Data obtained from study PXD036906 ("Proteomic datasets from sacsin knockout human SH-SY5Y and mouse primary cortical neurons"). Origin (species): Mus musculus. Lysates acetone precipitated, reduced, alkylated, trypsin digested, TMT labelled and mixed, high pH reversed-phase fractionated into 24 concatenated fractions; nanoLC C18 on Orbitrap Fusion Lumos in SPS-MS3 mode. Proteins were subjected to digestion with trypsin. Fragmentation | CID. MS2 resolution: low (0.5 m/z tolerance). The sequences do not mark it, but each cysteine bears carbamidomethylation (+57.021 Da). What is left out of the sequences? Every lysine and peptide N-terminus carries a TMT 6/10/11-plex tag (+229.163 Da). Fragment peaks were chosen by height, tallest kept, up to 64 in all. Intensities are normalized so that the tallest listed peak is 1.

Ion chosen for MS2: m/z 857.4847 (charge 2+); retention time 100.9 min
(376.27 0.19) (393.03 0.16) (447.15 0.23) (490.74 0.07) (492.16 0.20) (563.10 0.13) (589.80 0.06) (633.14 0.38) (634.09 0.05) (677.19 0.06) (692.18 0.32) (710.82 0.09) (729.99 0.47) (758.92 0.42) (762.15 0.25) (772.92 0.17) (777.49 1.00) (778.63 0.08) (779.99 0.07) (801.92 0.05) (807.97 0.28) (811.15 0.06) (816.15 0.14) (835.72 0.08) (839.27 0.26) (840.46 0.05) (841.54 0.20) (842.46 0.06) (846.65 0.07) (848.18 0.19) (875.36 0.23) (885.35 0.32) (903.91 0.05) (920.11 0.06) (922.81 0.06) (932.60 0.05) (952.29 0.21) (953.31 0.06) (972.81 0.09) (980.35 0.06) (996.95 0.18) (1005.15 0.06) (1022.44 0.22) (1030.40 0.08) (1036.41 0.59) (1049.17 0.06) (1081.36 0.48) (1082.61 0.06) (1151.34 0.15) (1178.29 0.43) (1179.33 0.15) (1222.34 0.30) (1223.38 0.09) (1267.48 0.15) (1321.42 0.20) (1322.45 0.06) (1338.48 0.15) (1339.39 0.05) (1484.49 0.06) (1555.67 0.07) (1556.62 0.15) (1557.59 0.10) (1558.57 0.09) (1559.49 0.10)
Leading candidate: YVAEFLEWAK
Estimated confidence: high, 99%
Modifications: only the fixed ones | Formula: C78[13C]8H126N14[15N]2O20 | Calculated mass: 1712.9543 Da | Mass error: +0.3 ppm | Cleavages seen: 9 of 9 | Species: Mus musculus | Precursor neutral mass: 1712.955 Da | Order taken from the database: none
Marked peaks:
y1: 376.27
b1: 393.03
y2: 447.15
b2: 492.16
b3: 563.10
y3: 633.14
y3 isotope: 634.09
b4: 692.18
y4: 762.15
b5: 839.27
b5 isotope: 840.46
precursor-H2O++: 848.18
y5: 875.36
b6: 952.29
b6 isotope: 953.31
y6: 1022.44
b7: 1081.36
y7: 1151.34
y8: 1222.34
y8 isotope: 1223.38
b8: 1267.48
y9: 1321.42
y9 isotope: 1322.45
b9: 1338.48
b9 isotope: 1339.39